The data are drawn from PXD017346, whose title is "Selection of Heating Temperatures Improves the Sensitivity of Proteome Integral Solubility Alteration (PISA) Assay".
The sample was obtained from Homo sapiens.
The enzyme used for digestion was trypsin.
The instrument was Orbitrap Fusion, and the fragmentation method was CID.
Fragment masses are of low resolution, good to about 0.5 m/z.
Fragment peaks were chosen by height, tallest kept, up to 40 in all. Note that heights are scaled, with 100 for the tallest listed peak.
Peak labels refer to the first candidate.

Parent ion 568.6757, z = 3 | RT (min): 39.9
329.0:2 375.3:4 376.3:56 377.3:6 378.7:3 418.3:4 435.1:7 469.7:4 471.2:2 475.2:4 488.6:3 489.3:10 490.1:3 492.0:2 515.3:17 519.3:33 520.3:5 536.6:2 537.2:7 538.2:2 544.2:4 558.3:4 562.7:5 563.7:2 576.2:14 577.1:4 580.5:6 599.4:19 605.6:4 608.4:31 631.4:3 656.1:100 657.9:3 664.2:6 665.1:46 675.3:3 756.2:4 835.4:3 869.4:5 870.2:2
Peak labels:
656.1	b10-H2O 2+
376.3	y1
665.1	b10 2+
608.4	b9 2+
599.4	b9-H2O 2+
576.2	y3
489.3	y2
377.3	y1 M+1
869.4	b6
418.3	y5 2+
558.3	y3-H2O
577.1	y3 M+1
756.2	b5
835.4	y5
675.3	y4
490.1	y2 M+1
Match: [TMT6plex]-EALNVIC[Carbamidomethyl]VSLK[TMT6plex]
Estimated confidence: 0.99
Chemical formula: C70[13C]8H136N16[15N]2O21S
Precursor mass error: -0.3 ppm
Share of listed intensity explained: 70%
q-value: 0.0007
Protein's organism: Homo sapiens